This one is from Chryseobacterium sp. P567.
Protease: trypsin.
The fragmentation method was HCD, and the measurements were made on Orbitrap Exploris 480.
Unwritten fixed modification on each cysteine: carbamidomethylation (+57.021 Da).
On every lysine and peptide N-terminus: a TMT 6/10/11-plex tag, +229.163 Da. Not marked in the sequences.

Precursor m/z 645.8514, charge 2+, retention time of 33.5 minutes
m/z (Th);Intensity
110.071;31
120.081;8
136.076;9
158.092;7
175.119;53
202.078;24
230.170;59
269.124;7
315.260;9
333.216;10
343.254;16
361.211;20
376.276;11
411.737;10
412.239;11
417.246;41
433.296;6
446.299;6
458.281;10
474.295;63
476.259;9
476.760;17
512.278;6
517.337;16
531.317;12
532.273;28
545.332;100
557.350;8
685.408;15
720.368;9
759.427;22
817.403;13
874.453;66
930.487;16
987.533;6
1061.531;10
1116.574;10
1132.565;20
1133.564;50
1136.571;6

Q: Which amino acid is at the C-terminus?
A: R = arginine.

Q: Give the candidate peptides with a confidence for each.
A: MLGLDN(+0.98)IER
Probability correct: 0.99

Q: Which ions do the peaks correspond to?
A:
874.453 → b6
474.295 → b2
230.170 → cleaved tag
175.119 → y1
417.246 → y3
532.273 → y4
759.427 → b5
361.211 → b1
930.487 → y8
817.403 → y7
531.317 → b3
1116.574 → b8
333.216 → a1
158.092 → y1-NH3
987.533 → b7
446.299 → a2